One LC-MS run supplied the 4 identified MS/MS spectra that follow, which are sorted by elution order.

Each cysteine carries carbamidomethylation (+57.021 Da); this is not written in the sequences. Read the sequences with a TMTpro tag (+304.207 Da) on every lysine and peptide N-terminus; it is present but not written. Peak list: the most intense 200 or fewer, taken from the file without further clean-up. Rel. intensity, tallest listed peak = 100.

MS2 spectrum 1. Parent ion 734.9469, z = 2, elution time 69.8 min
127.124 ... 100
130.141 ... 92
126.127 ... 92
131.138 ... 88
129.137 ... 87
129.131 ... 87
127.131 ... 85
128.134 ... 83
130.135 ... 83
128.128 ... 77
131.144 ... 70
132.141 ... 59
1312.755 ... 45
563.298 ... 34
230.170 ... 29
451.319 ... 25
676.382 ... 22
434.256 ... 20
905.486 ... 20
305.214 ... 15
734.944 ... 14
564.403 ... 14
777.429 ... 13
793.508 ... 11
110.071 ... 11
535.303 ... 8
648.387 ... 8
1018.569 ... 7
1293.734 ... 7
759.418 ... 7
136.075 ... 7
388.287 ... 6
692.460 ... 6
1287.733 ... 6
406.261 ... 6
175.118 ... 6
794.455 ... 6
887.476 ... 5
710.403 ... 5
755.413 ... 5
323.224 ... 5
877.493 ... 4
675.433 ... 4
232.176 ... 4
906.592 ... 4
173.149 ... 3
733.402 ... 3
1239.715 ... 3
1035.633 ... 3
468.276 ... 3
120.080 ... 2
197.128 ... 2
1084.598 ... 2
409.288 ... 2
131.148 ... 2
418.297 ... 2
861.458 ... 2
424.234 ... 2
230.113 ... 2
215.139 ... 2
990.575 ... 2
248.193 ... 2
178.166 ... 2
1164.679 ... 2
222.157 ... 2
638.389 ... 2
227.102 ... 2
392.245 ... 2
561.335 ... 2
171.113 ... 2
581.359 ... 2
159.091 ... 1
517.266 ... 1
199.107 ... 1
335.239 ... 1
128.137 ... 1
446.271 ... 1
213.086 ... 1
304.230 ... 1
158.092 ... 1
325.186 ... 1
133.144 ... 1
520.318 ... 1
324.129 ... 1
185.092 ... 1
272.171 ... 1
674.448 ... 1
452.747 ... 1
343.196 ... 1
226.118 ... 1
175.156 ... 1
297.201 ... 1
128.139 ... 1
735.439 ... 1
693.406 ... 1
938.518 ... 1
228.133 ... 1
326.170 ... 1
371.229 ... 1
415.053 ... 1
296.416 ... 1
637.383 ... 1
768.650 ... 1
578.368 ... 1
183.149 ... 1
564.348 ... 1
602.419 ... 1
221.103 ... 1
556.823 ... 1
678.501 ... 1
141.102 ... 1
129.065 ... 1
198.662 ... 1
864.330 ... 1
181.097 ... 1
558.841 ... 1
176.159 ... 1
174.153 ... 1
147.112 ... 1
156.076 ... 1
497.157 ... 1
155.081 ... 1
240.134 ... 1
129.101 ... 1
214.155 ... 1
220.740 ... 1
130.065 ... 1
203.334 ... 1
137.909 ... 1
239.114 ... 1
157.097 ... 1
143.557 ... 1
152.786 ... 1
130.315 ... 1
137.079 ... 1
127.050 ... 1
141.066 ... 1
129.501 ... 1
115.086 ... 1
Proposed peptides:
1. EEITQLK | secure, 99%
Molecular formula: C53[13C]14H115N11[15N]4O20
Protein match: Ribosome-binding protein 1 (Rrbp1, Q99PL5)
Assignments: 126.127 = reporter | 127.124 = reporter | 127.131 = reporter | 128.128 = reporter | 128.134 = reporter | 128.137 = reporter | 128.139 = reporter | 129.131 = reporter | 129.137 = reporter | 130.135 = reporter | 130.141 = reporter | 131.138 = reporter | 131.144 = reporter | 131.148 = reporter | 132.141 = reporter | 133.144 = reporter | 197.128 = int(IT-H2O) | 215.139 = int(IT) | 230.113 = int(TQ) | 305.214 = cleaved tag | 325.186 = int(ITQ-H2O) | 343.196 = int(ITQ) | 406.261 = a1 | 434.256 = b1 | 451.319 = y1 | 535.303 = a2 | 563.298 = b2 | 564.403 = y2 | 648.387 = a3 | 674.448 = y3-H2O | 675.433 = y3-NH3 | 676.382 = b3 | 692.460 = y3 | 734.944 = precursor++ | 759.418 = b4-H2O | 777.429 = b4 | 793.508 = y4 | 877.493 = a5 | 887.476 = b5-H2O | 905.486 = b5 | 906.592 = y5 | 990.575 = a6 | 1018.569 = b6 | 1035.633 = y6

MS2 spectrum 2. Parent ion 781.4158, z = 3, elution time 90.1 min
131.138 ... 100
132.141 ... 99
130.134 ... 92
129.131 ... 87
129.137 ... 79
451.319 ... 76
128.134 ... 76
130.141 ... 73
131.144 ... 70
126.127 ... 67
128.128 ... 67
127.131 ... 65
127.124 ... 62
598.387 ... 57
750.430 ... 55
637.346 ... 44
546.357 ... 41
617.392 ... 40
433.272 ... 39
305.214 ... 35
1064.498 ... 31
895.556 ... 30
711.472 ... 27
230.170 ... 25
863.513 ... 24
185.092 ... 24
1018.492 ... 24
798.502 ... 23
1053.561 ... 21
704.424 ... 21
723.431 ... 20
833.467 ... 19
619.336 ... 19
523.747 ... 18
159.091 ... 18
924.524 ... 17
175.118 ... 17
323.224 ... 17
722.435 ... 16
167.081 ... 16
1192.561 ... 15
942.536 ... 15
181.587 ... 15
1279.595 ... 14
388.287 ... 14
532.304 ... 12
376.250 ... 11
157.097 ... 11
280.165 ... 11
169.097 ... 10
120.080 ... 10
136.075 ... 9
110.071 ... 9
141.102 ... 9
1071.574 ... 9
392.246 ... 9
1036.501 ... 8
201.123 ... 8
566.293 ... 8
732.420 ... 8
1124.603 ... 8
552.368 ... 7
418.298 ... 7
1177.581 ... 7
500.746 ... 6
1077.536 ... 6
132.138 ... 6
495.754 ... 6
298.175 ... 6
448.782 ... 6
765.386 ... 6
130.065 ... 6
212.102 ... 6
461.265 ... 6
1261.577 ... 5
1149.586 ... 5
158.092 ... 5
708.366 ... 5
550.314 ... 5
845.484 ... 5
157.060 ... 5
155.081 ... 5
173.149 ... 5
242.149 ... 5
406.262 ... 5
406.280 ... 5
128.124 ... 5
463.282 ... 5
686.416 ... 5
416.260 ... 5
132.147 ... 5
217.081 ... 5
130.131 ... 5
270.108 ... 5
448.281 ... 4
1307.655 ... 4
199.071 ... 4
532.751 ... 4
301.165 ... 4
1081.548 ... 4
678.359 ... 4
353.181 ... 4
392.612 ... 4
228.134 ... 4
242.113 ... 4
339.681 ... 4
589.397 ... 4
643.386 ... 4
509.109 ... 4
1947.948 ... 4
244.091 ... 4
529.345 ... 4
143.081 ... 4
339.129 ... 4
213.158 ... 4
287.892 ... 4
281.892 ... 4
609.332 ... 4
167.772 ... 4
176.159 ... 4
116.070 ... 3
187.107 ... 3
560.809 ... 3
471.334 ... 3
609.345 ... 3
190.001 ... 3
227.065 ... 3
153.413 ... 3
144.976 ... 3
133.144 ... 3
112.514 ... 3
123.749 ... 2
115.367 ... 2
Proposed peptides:
1. QLASEEDDSPAPSLFK | secure, 99%
Molecular formula: C91[13C]14H166N20[15N]4O35
Protein match: Conserved oligomeric Golgi complex subunit 1 (Cog1, Q9Z160)
Assignments: 120.080 = immonium F | 126.127 = reporter | 127.124 = reporter | 127.131 = reporter | 128.124 = reporter | 128.128 = reporter | 128.134 = reporter | 129.131 = reporter | 129.137 = reporter | 130.131 = reporter | 130.134 = reporter | 130.141 = reporter | 131.138 = reporter | 131.144 = reporter | 132.138 = reporter | 132.141 = reporter | 132.147 = reporter | 133.144 = reporter | 280.165 = int(PSL-H2O) | 298.175 = int(PSL) | 305.214 = cleaved tag | 353.181 = int(SPAP) | 433.272 = b1 | 448.281 = y5++ | 451.319 = y1 | 546.357 = b2 | 589.397 = a3 | 598.387 = y2 | 617.392 = b3 | 686.416 = b4-H2O | 704.424 = b4 | 711.472 = y3 | 798.502 = y4 | 833.467 = b5 | 895.556 = y5 | 1077.536 = b7 | 1192.561 = b8 | 1261.577 = b9-H2O | 1279.595 = b9

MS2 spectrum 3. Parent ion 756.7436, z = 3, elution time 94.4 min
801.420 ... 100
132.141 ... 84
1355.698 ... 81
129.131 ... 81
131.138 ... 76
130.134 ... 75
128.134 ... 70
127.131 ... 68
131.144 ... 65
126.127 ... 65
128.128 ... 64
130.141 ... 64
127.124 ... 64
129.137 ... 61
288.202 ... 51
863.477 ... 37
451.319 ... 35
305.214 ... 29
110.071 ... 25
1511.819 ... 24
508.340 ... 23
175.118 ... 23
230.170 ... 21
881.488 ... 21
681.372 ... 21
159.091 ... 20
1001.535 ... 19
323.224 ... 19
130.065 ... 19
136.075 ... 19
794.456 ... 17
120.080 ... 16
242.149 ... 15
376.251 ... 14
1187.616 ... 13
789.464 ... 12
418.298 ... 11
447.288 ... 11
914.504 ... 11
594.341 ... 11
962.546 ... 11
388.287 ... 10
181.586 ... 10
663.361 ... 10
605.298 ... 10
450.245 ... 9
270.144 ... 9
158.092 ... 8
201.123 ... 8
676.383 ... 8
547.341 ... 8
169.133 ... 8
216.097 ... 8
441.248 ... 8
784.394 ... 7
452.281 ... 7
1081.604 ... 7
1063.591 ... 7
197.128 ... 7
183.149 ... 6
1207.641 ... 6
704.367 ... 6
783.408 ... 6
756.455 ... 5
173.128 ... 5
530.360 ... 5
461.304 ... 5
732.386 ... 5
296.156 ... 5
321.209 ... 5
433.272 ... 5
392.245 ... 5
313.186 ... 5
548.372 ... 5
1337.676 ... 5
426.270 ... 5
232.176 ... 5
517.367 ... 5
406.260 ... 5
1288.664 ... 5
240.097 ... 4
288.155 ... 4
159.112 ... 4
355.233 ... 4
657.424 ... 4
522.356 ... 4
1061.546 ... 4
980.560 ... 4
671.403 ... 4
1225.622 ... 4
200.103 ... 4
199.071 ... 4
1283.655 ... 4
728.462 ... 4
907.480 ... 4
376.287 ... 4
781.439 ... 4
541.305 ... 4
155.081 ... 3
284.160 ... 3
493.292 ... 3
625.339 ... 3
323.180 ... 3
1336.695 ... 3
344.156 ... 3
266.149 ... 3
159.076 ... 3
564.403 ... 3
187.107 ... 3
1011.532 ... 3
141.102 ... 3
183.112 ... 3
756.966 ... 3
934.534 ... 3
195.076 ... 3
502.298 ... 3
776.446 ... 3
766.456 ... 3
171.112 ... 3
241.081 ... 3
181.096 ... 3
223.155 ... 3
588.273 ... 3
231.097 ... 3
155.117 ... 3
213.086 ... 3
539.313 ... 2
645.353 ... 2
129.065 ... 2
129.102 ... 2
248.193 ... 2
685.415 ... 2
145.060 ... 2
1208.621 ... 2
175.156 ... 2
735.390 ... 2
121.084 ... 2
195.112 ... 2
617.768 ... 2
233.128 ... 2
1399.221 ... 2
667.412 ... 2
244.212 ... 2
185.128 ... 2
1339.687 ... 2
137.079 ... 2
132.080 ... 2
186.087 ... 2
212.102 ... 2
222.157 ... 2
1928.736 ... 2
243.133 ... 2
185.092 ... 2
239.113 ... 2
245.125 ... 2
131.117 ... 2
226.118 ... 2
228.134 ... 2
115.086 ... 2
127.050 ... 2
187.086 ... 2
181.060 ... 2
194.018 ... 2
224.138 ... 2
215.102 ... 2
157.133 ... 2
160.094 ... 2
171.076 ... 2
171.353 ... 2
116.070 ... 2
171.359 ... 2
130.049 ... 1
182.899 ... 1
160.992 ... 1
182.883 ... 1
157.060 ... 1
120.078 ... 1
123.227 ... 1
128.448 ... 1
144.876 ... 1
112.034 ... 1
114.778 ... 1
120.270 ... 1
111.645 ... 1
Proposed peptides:
1. STTSLSVTWSIPVSQQSR | secure, 99%
Molecular formula: C92[13C]7H163N25[15N]2O33
Protein match: Ephrin type-A receptor 2 (Epha2, Q03145)
Assignments: 126.127 = reporter | 127.124 = reporter | 127.131 = reporter | 128.128 = reporter | 128.134 = reporter | 129.131 = reporter | 129.137 = reporter | 130.134 = reporter | 130.141 = reporter | 131.138 = reporter | 131.144 = reporter | 132.141 = reporter | 158.092 = y1-NH3 | 159.091 = immonium W | 160.094 = immonium W M+1 | 175.118 = y1 | 245.125 = y2-NH3 | 266.149 = int(PVS-H2O) | 270.144 = int(SLS-H2O) | 284.160 = int(PVS) | 288.155 = int(SLS) | 305.214 = cleaved tag | 344.156 = int(SQQ) | 392.245 = b1 | 493.292 = b2 | 588.273 = y5-NH3 | 594.341 = b3 | 605.298 = y5 | 663.361 = b4-H2O | 681.372 = b4 | 704.367 = y6 | 766.456 = a5 | 776.446 = b5-H2O | 783.408 = y7-H2O | 784.394 = y7-NH3 | 794.456 = b5 | 801.420 = y7 | 863.477 = b6-H2O | 881.488 = b6 | 914.504 = y8 | 962.546 = b7-H2O | 980.560 = b7 | 1001.535 = y9 | 1063.591 = b8-H2O | 1081.604 = b8 | 1187.616 = y10 | 1288.664 = y11 | 1336.695 = b10-H2O

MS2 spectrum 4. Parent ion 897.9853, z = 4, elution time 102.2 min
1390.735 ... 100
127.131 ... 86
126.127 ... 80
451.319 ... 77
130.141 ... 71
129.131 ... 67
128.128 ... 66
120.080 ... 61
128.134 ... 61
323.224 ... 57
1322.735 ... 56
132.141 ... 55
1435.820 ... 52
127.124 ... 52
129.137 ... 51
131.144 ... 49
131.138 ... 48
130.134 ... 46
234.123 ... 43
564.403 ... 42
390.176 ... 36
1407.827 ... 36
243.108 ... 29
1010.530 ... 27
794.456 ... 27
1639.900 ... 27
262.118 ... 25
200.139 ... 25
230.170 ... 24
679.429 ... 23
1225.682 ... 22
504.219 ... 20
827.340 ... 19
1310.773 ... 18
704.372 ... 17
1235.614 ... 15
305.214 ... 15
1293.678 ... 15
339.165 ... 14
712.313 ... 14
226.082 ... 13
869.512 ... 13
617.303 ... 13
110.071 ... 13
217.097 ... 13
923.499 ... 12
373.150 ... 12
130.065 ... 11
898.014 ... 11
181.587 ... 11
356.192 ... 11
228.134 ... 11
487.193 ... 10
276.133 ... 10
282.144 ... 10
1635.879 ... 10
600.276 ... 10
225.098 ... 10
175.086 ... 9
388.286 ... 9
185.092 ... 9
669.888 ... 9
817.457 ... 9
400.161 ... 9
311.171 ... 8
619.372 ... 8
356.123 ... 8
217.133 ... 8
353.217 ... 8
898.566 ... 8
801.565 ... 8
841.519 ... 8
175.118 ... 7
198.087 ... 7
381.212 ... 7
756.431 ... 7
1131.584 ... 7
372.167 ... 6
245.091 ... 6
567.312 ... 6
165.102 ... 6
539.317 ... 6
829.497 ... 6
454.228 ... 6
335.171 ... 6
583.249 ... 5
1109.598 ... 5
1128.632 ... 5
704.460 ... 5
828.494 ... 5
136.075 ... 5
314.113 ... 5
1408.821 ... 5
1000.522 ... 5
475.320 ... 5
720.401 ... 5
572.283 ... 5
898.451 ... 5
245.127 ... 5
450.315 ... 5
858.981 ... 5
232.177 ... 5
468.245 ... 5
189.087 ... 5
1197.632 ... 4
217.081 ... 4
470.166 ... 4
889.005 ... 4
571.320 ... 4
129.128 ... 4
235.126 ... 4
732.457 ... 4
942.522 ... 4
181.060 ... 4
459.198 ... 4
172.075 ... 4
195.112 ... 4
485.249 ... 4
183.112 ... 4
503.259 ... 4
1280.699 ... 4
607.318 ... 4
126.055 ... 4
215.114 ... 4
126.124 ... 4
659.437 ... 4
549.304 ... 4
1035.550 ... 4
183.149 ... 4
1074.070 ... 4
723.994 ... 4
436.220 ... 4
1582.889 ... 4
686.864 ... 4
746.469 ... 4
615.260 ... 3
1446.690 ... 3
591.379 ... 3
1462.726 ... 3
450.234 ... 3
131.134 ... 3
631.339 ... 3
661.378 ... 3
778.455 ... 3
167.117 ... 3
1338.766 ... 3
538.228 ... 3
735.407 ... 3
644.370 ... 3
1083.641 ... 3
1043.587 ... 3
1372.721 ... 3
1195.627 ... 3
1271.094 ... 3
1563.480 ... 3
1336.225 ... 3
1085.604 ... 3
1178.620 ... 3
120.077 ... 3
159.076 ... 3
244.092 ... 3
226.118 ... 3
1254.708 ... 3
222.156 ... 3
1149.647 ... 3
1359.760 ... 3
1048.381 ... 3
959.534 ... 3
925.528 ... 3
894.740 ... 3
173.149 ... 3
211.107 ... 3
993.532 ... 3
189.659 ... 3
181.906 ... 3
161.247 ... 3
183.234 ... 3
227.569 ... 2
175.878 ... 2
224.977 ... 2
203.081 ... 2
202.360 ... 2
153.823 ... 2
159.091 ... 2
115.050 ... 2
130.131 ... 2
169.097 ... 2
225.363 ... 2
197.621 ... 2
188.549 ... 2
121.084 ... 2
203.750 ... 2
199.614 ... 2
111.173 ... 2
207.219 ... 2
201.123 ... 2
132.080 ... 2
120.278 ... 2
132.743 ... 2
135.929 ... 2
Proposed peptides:
1. NFQNIFPPSATLHLSNIPPSVSEDDLK | probable, 90%
Molecular formula: C150[13C]14H256N36[15N]4O49
Protein match: Polypyrimidine tract-binding protein 1 (Ptbp1, P17225)
Assignments: 110.071 = immonium H | 120.080 = immonium F | 121.084 = immonium F M+1 | 126.124 = reporter | 126.127 = reporter | 127.124 = reporter | 127.131 = reporter | 128.128 = reporter | 128.134 = reporter | 129.128 = reporter | 129.131 = reporter | 129.137 = reporter | 130.131 = reporter | 130.134 = reporter | 130.141 = reporter | 131.134 = reporter | 131.138 = reporter | 131.144 = reporter | 132.141 = reporter | 282.144 = int(PPS) | 305.214 = cleaved tag | 356.192 = int(QNI) | 381.212 = int(PPSV) | 390.176 = int(FQN) | 451.319 = y1 | 454.228 = int(PPSAT) | 468.245 = int(PPSVS) | 503.259 = int(FQNI) | 549.304 = b2-NH3 | 564.403 = y2 | 567.312 = int(PPSATL) | 607.318 = int(PSATLH) | 615.260 = int(PSVSED) | 679.429 = y3 | 686.864 = y10-H2O++ | 794.456 = y4 | 923.499 = y5 | 1010.530 = y6 | 1109.598 = y7 | 1178.620 = y8-H2O | 1293.678 = y9 | 1372.721 = y10-H2O | 1390.735 = y10

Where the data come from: Source organism: Mus musculus. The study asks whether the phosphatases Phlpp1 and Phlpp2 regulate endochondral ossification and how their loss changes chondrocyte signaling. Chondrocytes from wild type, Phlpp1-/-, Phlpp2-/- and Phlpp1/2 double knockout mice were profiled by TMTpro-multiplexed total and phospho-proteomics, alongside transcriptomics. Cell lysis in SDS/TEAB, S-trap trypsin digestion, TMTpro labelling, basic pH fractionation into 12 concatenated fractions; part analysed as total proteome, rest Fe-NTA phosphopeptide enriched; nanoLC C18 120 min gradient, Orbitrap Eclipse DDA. Experimental condition: material: chondrocytes; extract: total protein (unenriched); fraction: 12. Proteolysis was carried out with trypsin.